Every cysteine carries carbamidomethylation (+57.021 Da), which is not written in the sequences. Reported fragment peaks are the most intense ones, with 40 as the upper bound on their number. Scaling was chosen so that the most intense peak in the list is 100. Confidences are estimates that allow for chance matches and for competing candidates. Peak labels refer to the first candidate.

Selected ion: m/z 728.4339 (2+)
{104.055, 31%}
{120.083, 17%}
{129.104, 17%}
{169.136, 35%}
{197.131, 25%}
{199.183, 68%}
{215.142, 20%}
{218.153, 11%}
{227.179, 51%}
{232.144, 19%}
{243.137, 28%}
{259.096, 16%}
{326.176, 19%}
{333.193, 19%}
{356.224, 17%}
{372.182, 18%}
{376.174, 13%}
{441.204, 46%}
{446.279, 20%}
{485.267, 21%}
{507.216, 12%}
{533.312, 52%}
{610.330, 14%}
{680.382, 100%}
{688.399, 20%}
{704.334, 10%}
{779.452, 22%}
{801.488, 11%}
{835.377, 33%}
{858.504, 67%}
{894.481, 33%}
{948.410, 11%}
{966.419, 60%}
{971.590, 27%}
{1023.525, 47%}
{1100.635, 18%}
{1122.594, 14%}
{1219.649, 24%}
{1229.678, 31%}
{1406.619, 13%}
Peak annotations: y2 (218.153) | y6 (688.399) | y7 (801.488) | y8 (858.504) | y9 (971.590) | y10 (1100.635) | y11 (1229.678) | b2 (227.179) | b3 (356.224) | b4 (485.267) | y1-18 (129.104) | a2 (199.183) | int. LEE (372.182)
Top candidate: LLEELGIEDLLAK
Confidence in the match: fairly high, 90%
Also possible: none
Elemental formula: C66H114N14O22
Theoretical neutral mass: 1454.8232 Da
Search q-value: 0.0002
Protein's organism: Brochothrix thermosphacta
Neutral mass: 1454.853 Da

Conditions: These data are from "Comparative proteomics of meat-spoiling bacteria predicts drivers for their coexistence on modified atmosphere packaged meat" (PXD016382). Recorded for this sample: material: bacterial cells; medium: meat simulation medium; time: exponential growth phase. Protease used: trypsin. Data were collected with HCD fragmentation on Q Exactive HF-X.